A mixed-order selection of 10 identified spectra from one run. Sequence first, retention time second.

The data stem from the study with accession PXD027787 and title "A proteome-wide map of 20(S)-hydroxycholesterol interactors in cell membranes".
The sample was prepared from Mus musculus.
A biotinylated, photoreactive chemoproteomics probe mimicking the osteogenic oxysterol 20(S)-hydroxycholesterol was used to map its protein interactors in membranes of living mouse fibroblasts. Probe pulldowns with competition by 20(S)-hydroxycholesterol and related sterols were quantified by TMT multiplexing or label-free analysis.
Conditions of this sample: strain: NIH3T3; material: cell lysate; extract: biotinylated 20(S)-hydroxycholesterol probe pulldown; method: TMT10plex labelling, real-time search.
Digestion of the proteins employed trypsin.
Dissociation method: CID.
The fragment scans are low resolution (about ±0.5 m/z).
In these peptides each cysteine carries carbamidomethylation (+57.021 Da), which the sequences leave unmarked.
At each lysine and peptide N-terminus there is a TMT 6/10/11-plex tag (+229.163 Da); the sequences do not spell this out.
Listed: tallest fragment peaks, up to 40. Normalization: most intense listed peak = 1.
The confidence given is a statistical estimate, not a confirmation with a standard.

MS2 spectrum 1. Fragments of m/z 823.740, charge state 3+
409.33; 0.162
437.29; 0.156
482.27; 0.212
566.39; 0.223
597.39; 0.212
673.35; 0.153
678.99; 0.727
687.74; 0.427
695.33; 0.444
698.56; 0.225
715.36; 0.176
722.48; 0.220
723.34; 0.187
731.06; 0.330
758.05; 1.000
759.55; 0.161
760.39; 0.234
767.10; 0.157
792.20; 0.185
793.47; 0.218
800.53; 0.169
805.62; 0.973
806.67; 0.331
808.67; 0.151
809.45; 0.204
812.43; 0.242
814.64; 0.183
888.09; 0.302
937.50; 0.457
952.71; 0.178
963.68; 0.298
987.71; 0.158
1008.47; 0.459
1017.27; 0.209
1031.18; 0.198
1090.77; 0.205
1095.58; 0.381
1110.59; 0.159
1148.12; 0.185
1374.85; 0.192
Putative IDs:
  LATTALYFTYSALEEEM[Oxidation]DR, confident
Fragment ions:
409.33; 0.162 [unassigned]
437.29; 0.156 [y3]
482.27; 0.212 [unassigned]
566.39; 0.223 [y4]
597.39; 0.212 [b9-18^2]
673.35; 0.153 [unassigned]
678.99; 0.727 [b10-18^2]
687.74; 0.427 [b10^2]
695.33; 0.444 [y5]
698.56; 0.225 [unassigned]
715.36; 0.176 [unassigned]
722.48; 0.220 [b11-18^2]
723.34; 0.187 [unassigned]
731.06; 0.330 [unassigned]
758.05; 1.000 [b12-18^2]
759.55; 0.161 [unassigned]
760.39; 0.234 [unassigned]
767.10; 0.157 [b12^2]
792.20; 0.185 [unassigned]
793.47; 0.218 [unassigned]
800.53; 0.169 [b6]
805.62; 0.973 [unassigned]
806.67; 0.331 [unassigned]
808.67; 0.151 [unassigned]
809.45; 0.204 [unassigned]
812.43; 0.242 [unassigned]
814.64; 0.183 [b13-18^2]
888.09; 0.302 [b14^2]
937.50; 0.457 [y7]
952.71; 0.178 [b15^2]
963.68; 0.298 [b7]
987.71; 0.158 [unassigned]
1008.47; 0.459 [y8]
1017.27; 0.209 [b16^2]
1031.18; 0.198 [unassigned]
1090.77; 0.205 [b17^2]
1095.58; 0.381 [y9]
1110.59; 0.159 [b8]
1148.12; 0.185 [b18^2]
1374.85; 0.192 [b10]
Recorded at 196.8 min

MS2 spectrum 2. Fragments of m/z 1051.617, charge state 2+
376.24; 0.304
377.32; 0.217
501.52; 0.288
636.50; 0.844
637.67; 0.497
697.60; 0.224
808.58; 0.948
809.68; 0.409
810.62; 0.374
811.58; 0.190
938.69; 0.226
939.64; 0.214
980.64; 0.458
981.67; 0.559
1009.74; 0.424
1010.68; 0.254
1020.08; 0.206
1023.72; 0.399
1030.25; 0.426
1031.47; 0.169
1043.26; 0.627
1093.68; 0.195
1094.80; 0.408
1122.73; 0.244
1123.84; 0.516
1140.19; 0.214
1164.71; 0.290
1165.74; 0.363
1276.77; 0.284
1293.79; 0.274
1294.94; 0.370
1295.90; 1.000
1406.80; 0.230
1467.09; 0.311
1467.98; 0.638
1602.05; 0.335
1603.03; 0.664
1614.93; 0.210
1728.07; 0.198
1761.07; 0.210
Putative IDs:
  LGTPVLQALGDGDFIK, confident
Fragment ions:
376.24; 0.304 [y1]
377.32; 0.217 [unassigned]
501.52; 0.288 [b3]
636.50; 0.844 [y3]
637.67; 0.497 [unassigned]
697.60; 0.224 [b5]
808.58; 0.948 [y5]
809.68; 0.409 [y5 13C]
810.62; 0.374 [unassigned]
811.58; 0.190 [unassigned]
938.69; 0.226 [b7]
939.64; 0.214 [unassigned]
980.64; 0.458 [y7]
981.67; 0.559 [unassigned]
1009.74; 0.424 [b8]
1010.68; 0.254 [b8 13C]
1020.08; 0.206 [unassigned]
1023.72; 0.399 [unassigned]
1030.25; 0.426 [unassigned]
1031.47; 0.169 [unassigned]
1043.26; 0.627 [unassigned]
1093.68; 0.195 [y8]
1094.80; 0.408 [unassigned]
1122.73; 0.244 [b9]
1123.84; 0.516 [unassigned]
1140.19; 0.214 [unassigned]
1164.71; 0.290 [y9]
1165.74; 0.363 [unassigned]
1276.77; 0.284 [b11-18]
1293.79; 0.274 [unassigned]
1294.94; 0.370 [b11]
1295.90; 1.000 [unassigned]
1406.80; 0.230 [unassigned]
1467.09; 0.311 [unassigned]
1467.98; 0.638 [unassigned]
1602.05; 0.335 [y13]
1603.03; 0.664 [unassigned]
1614.93; 0.210 [unassigned]
1728.07; 0.198 [unassigned]
1761.07; 0.210 [unassigned]
Recorded at 185.7 min

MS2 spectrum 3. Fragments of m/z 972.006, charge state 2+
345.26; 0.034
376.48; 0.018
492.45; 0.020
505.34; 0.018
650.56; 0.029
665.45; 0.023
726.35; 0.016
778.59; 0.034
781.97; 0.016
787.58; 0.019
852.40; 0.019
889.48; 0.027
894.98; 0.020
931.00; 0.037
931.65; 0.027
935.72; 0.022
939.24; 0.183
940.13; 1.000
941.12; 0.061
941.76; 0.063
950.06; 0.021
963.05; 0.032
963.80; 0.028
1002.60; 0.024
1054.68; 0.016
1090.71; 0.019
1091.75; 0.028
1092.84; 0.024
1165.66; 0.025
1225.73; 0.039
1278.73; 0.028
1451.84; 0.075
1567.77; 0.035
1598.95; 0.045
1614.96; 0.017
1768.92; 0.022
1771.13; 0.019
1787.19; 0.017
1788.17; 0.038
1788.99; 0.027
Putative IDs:
  DFPEGNIYLCEK, confident
Fragment ions:
345.26; 0.034 [b1]
376.48; 0.018 [unassigned]
492.45; 0.020 [b2]
505.34; 0.018 [y2]
650.56; 0.029 [unassigned]
665.45; 0.023 [y3]
726.35; 0.016 [unassigned]
778.59; 0.034 [y4]
781.97; 0.016 [unassigned]
787.58; 0.019 [unassigned]
852.40; 0.019 [unassigned]
889.48; 0.027 [b6]
894.98; 0.020 [unassigned]
931.00; 0.037 [unassigned]
931.65; 0.027 [unassigned]
935.72; 0.022 [unassigned]
939.24; 0.183 [unassigned]
940.13; 1.000 [unassigned]
941.12; 0.061 [unassigned]
941.76; 0.063 [y5]
950.06; 0.021 [unassigned]
963.05; 0.032 [parent-18^2]
963.80; 0.028 [unassigned]
1002.60; 0.024 [b7]
1054.68; 0.016 [y6]
1090.71; 0.019 [unassigned]
1091.75; 0.028 [unassigned]
1092.84; 0.024 [unassigned]
1165.66; 0.025 [b8]
1225.73; 0.039 [y8]
1278.73; 0.028 [b9]
1451.84; 0.075 [y10]
1567.77; 0.035 [b11]
1598.95; 0.045 [y11]
1614.96; 0.017 [unassigned]
1768.92; 0.022 [unassigned]
1771.13; 0.019 [unassigned]
1787.19; 0.017 [unassigned]
1788.17; 0.038 [unassigned]
1788.99; 0.027 [unassigned]
Recorded at 135.9 min

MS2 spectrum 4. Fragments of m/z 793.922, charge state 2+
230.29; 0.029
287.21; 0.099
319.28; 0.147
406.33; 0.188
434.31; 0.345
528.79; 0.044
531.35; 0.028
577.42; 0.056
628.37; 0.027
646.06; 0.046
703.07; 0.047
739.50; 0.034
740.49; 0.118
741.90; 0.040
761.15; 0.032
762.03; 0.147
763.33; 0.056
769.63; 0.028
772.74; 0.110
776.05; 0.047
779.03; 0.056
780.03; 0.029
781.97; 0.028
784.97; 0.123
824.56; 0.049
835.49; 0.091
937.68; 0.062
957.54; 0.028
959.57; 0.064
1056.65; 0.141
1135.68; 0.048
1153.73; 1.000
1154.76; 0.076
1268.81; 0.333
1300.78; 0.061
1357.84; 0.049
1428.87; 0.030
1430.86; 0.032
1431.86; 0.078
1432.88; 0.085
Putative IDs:
  GFPPPVLSEDGSR, confident
Fragment ions:
230.29; 0.029 [unassigned]
287.21; 0.099 [b1]
319.28; 0.147 [y3]
406.33; 0.188 [a2]
434.31; 0.345 [y4 or b2]
528.79; 0.044 [y10^2]
531.35; 0.028 [b3]
577.42; 0.056 [y11^2]
628.37; 0.027 [b4]
646.06; 0.046 [unassigned]
703.07; 0.047 [unassigned]
739.50; 0.034 [unassigned]
740.49; 0.118 [unassigned]
741.90; 0.040 [unassigned]
761.15; 0.032 [unassigned]
762.03; 0.147 [unassigned]
763.33; 0.056 [y7]
769.63; 0.028 [unassigned]
772.74; 0.110 [unassigned]
776.05; 0.047 [unassigned]
779.03; 0.056 [unassigned]
780.03; 0.029 [unassigned]
781.97; 0.028 [unassigned]
784.97; 0.123 [parent-18^2]
824.56; 0.049 [b6]
835.49; 0.091 [unassigned]
937.68; 0.062 [b7]
957.54; 0.028 [unassigned]
959.57; 0.064 [y9]
1056.65; 0.141 [y10]
1135.68; 0.048 [unassigned]
1153.73; 1.000 [y11]
1154.76; 0.076 [y11 13C]
1268.81; 0.333 [b10]
1300.78; 0.061 [y12]
1357.84; 0.049 [unassigned]
1428.87; 0.030 [unassigned]
1430.86; 0.032 [unassigned]
1431.86; 0.078 [unassigned]
1432.88; 0.085 [unassigned]
Recorded at 125.3 min

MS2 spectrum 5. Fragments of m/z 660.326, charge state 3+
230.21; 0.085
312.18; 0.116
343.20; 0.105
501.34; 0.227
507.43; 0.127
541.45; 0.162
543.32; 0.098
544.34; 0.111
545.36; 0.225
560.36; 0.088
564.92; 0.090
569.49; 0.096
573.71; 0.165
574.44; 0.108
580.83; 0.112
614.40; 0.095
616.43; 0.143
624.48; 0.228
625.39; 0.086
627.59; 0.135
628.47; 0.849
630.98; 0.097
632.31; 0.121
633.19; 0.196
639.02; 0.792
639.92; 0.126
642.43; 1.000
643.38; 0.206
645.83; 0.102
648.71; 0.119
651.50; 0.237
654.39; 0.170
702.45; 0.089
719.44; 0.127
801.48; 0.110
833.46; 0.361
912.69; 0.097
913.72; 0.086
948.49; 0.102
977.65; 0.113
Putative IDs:
  NVFENPTM[Oxidation]VQFDHR, confident
Fragment ions:
230.21; 0.085 [unassigned]
312.18; 0.116 [y2]
343.20; 0.105 [unassigned]
501.34; 0.227 [unassigned]
507.43; 0.127 [unassigned]
541.45; 0.162 [unassigned]
543.32; 0.098 [unassigned]
544.34; 0.111 [unassigned]
545.36; 0.225 [unassigned]
560.36; 0.088 [unassigned]
564.92; 0.090 [unassigned]
569.49; 0.096 [unassigned]
573.71; 0.165 [y9^2]
574.44; 0.108 [y4]
580.83; 0.112 [b8-18^2]
614.40; 0.095 [unassigned]
616.43; 0.143 [unassigned]
624.48; 0.228 [unassigned]
625.39; 0.086 [unassigned]
627.59; 0.135 [unassigned]
628.47; 0.849 [unassigned]
630.98; 0.097 [y10^2]
632.31; 0.121 [unassigned]
633.19; 0.196 [unassigned]
639.02; 0.792 [b9^2]
639.92; 0.126 [unassigned]
642.43; 1.000 [unassigned]
643.38; 0.206 [unassigned]
645.83; 0.102 [unassigned]
648.71; 0.119 [unassigned]
651.50; 0.237 [unassigned]
654.39; 0.170 [parent-18^3]
702.45; 0.089 [y5]
719.44; 0.127 [b4]
801.48; 0.110 [y6]
833.46; 0.361 [b5]
912.69; 0.097 [unassigned]
913.72; 0.086 [unassigned]
948.49; 0.102 [y7]
977.65; 0.113 [unassigned]
Recorded at 112.8 min

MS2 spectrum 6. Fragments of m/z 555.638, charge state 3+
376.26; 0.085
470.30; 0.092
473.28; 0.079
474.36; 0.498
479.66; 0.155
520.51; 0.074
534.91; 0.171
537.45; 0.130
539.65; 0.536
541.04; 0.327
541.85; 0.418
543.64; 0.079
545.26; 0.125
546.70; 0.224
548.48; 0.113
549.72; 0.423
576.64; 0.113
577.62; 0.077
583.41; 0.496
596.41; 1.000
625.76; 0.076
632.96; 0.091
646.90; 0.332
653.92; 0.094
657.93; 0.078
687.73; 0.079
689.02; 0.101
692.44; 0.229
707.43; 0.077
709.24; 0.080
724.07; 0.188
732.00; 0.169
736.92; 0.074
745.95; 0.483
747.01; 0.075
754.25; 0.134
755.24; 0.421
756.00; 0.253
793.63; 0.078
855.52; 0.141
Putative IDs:
  EDAFYARPLPTR, confident
Fragment ions:
376.26; 0.085 [unassigned]
470.30; 0.092 [unassigned]
473.28; 0.079 [unassigned]
474.36; 0.498 [b2]
479.66; 0.155 [unassigned]
520.51; 0.074 [unassigned]
534.91; 0.171 [unassigned]
537.45; 0.130 [unassigned]
539.65; 0.536 [unassigned]
541.04; 0.327 [unassigned]
541.85; 0.418 [b7^2]
543.64; 0.079 [unassigned]
545.26; 0.125 [b3]
546.70; 0.224 [unassigned]
548.48; 0.113 [unassigned]
549.72; 0.423 [parent-18^3]
576.64; 0.113 [unassigned]
577.62; 0.077 [unassigned]
583.41; 0.496 [y5]
596.41; 1.000 [y10^2]
625.76; 0.076 [unassigned]
632.96; 0.091 [unassigned]
646.90; 0.332 [b9^2]
653.92; 0.094 [y11^2]
657.93; 0.078 [unassigned]
687.73; 0.079 [unassigned]
689.02; 0.101 [unassigned]
692.44; 0.229 [b4]
707.43; 0.077 [unassigned]
709.24; 0.080 [unassigned]
724.07; 0.188 [unassigned]
732.00; 0.169 [unassigned]
736.92; 0.074 [b11-18^2]
745.95; 0.483 [b11^2]
747.01; 0.075 [unassigned]
754.25; 0.134 [unassigned]
755.24; 0.421 [unassigned]
756.00; 0.253 [unassigned]
793.63; 0.078 [y7-17]
855.52; 0.141 [b5]
Recorded at 100.2 min

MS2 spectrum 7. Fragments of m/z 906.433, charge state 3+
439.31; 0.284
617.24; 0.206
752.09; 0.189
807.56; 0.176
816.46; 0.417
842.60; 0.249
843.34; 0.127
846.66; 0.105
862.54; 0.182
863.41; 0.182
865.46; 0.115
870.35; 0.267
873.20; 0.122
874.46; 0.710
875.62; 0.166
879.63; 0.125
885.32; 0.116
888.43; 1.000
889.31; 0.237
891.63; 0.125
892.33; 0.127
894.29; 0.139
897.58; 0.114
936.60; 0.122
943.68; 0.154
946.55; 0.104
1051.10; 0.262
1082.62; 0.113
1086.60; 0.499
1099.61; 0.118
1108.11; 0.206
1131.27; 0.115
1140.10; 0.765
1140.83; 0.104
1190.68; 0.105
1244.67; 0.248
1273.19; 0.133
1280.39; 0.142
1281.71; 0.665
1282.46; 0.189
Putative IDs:
  SGENPEQDEAQKNFMDTYR, confident
Fragment ions:
439.31; 0.284 [y3]
617.24; 0.206 [b4]
752.09; 0.189 [y10^2]
807.56; 0.176 [unassigned]
816.46; 0.417 [y11^2]
842.60; 0.249 [unassigned]
843.34; 0.127 [b6]
846.66; 0.105 [unassigned]
862.54; 0.182 [unassigned]
863.41; 0.182 [unassigned]
865.46; 0.115 [unassigned]
870.35; 0.267 [unassigned]
873.20; 0.122 [unassigned]
874.46; 0.710 [unassigned]
875.62; 0.166 [unassigned]
879.63; 0.125 [unassigned]
885.32; 0.116 [unassigned]
888.43; 1.000 [unassigned]
889.31; 0.237 [unassigned]
891.63; 0.125 [unassigned]
892.33; 0.127 [unassigned]
894.29; 0.139 [unassigned]
897.58; 0.114 [unassigned]
936.60; 0.122 [unassigned]
943.68; 0.154 [b13^2]
946.55; 0.104 [y7]
1051.10; 0.262 [y15^2]
1082.62; 0.113 [b15^2]
1086.60; 0.499 [b8]
1099.61; 0.118 [unassigned]
1108.11; 0.206 [y16^2]
1131.27; 0.115 [b16-18^2]
1140.10; 0.765 [b16^2]
1140.83; 0.104 [unassigned]
1190.68; 0.105 [b17^2]
1244.67; 0.248 [unassigned]
1273.19; 0.133 [unassigned]
1280.39; 0.142 [unassigned]
1281.71; 0.665 [unassigned]
1282.46; 0.189 [unassigned]
Recorded at 102.0 min

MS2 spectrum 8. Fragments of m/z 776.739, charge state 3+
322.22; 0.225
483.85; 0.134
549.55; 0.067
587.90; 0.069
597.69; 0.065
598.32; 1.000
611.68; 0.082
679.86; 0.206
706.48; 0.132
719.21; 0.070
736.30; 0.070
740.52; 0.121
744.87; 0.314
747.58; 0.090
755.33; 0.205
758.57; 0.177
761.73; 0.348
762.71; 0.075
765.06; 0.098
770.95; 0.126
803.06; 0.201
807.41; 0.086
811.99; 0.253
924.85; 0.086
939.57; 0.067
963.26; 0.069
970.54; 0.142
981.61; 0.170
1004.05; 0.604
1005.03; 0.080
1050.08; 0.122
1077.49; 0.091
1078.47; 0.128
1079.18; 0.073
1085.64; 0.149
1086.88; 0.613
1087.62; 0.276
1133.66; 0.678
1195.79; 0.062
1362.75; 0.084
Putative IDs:
  HIKENDYYTPTGEFR, confident
Fragment ions:
322.22; 0.225 [y2]
483.85; 0.134 [b4^2]
549.55; 0.067 [unassigned]
587.90; 0.069 [unassigned]
597.69; 0.065 [unassigned]
598.32; 1.000 [b6^2]
611.68; 0.082 [unassigned]
679.86; 0.206 [b7^2]
706.48; 0.132 [y6]
719.21; 0.070 [unassigned]
736.30; 0.070 [unassigned]
740.52; 0.121 [unassigned]
744.87; 0.314 [unassigned]
747.58; 0.090 [unassigned]
755.33; 0.205 [unassigned]
758.57; 0.177 [unassigned]
761.73; 0.348 [b8^2]
762.71; 0.075 [unassigned]
765.06; 0.098 [unassigned]
770.95; 0.126 [parent-18^3]
803.06; 0.201 [b9-18^2]
807.41; 0.086 [y7]
811.99; 0.253 [b9^2]
924.85; 0.086 [y13^2]
939.57; 0.067 [b12^2]
963.26; 0.069 [unassigned]
970.54; 0.142 [y8]
981.61; 0.170 [y14^2]
1004.05; 0.604 [b13^2]
1005.03; 0.080 [unassigned]
1050.08; 0.122 [unassigned]
1077.49; 0.091 [b14^2]
1078.47; 0.128 [unassigned]
1079.18; 0.073 [unassigned]
1085.64; 0.149 [unassigned]
1086.88; 0.613 [unassigned]
1087.62; 0.276 [unassigned]
1133.66; 0.678 [y9]
1195.79; 0.062 [b6]
1362.75; 0.084 [y11]
Recorded at 93.8 min

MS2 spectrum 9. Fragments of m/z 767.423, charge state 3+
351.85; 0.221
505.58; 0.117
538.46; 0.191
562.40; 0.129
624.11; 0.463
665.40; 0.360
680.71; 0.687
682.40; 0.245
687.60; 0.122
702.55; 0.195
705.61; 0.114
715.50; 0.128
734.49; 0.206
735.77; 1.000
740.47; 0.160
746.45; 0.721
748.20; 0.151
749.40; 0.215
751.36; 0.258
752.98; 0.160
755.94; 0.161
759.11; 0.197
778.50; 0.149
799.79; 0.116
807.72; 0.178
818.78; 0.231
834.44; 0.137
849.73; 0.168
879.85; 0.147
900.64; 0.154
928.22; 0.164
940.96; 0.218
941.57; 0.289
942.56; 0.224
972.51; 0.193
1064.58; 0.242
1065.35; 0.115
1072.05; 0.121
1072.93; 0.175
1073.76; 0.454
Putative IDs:
  KDFPEGNIYLCEK, confident
Fragment ions:
351.85; 0.221 [b2^2]
505.58; 0.117 [y2]
538.46; 0.191 [b5^2]
562.40; 0.129 [unassigned]
624.11; 0.463 [b7^2]
665.40; 0.360 [y3]
680.71; 0.687 [b8^2]
682.40; 0.245 [unassigned]
687.60; 0.122 [unassigned]
702.55; 0.195 [b2]
705.61; 0.114 [unassigned]
715.50; 0.128 [unassigned]
734.49; 0.206 [unassigned]
735.77; 1.000 [unassigned]
740.47; 0.160 [unassigned]
746.45; 0.721 [unassigned]
748.20; 0.151 [unassigned]
749.40; 0.215 [unassigned]
751.36; 0.258 [unassigned]
752.98; 0.160 [b9-18^2]
755.94; 0.161 [unassigned]
759.11; 0.197 [unassigned]
778.50; 0.149 [y4]
799.79; 0.116 [unassigned]
807.72; 0.178 [unassigned]
818.78; 0.231 [b10^2]
834.44; 0.137 [unassigned]
849.73; 0.168 [b3]
879.85; 0.147 [unassigned]
900.64; 0.154 [unassigned]
928.22; 0.164 [unassigned]
940.96; 0.218 [unassigned]
941.57; 0.289 [y5]
942.56; 0.224 [unassigned]
972.51; 0.193 [unassigned]
1064.58; 0.242 [unassigned]
1065.35; 0.115 [unassigned]
1072.05; 0.121 [unassigned]
1072.93; 0.175 [unassigned]
1073.76; 0.454 [unassigned]
Recorded at 128.0 min

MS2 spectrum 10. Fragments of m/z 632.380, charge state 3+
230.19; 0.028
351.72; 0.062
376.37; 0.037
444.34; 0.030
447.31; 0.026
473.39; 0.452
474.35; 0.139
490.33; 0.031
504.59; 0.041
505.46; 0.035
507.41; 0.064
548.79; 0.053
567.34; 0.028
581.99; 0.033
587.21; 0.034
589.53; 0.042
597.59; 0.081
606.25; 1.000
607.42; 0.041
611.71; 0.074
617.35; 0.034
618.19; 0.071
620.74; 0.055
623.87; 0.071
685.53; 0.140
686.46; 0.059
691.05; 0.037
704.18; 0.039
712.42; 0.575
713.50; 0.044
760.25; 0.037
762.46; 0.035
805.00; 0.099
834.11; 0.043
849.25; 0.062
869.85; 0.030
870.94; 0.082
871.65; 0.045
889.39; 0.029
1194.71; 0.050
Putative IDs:
  FLTFKDPDPK, confident
Fragment ions:
230.19; 0.028 [unassigned]
351.72; 0.062 [unassigned]
376.37; 0.037 [y1]
444.34; 0.030 [unassigned]
447.31; 0.026 [unassigned]
473.39; 0.452 [y2]
474.35; 0.139 [y2 13C]
490.33; 0.031 [b2]
504.59; 0.041 [unassigned]
505.46; 0.035 [unassigned]
507.41; 0.064 [unassigned]
548.79; 0.053 [unassigned]
567.34; 0.028 [unassigned]
581.99; 0.033 [unassigned]
587.21; 0.034 [unassigned]
589.53; 0.042 [unassigned]
597.59; 0.081 [unassigned]
606.25; 1.000 [b6^2]
607.42; 0.041 [unassigned]
611.71; 0.074 [unassigned]
617.35; 0.034 [unassigned]
618.19; 0.071 [unassigned]
620.74; 0.055 [unassigned]
623.87; 0.071 [unassigned]
685.53; 0.140 [y4]
686.46; 0.059 [y4 13C]
691.05; 0.037 [unassigned]
704.18; 0.039 [unassigned]
712.42; 0.575 [unassigned]
713.50; 0.044 [unassigned]
760.25; 0.037 [unassigned]
762.46; 0.035 [unassigned]
805.00; 0.099 [unassigned]
834.11; 0.043 [unassigned]
849.25; 0.062 [unassigned]
869.85; 0.030 [unassigned]
870.94; 0.082 [unassigned]
871.65; 0.045 [unassigned]
889.39; 0.029 [unassigned]
1194.71; 0.050 [unassigned]
Recorded at 142.4 min